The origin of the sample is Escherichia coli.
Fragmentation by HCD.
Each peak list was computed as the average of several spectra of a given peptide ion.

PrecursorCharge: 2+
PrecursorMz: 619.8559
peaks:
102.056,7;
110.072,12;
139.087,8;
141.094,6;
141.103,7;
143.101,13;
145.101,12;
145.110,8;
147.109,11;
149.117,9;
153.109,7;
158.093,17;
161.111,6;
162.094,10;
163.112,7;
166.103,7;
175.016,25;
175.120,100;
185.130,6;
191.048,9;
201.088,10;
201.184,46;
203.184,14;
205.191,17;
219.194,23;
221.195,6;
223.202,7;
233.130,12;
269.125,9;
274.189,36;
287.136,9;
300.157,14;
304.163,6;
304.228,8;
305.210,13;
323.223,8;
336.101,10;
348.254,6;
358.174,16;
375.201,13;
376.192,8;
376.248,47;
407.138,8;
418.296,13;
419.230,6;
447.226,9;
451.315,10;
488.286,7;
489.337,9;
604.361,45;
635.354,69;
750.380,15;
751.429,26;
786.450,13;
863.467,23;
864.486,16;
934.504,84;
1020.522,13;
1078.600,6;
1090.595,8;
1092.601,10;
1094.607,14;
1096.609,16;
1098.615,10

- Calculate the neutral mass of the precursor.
  First m/z − 1.00728, then × 2: 1237.697 Da.

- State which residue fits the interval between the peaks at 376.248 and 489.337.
  Here the gap is 113.089, a match for leucine or isoleucine (L/I) with its residue mass of 113.084.

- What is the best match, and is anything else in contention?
  (itraq8)-ALDFIAER
Chance of being right: 99%

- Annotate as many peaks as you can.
  y1 (175.120) | y2 (304.163) | y3 (375.201) | y4 (488.286) | y5 (635.354) | y6 (750.380) | y7 (863.467) | b1 (376.248) | b2 (489.337) | b3 (604.361) | b4 (751.429) | y1-NH3 (158.093) | y2-NH3 (287.136) | y3-NH3 (358.174) | a1 (348.254) | internal IA (185.130) | internal AE (201.088) | internal LDF (376.192) | internal DFIA (447.226) | immonium E (102.056) | intact tag (305.210)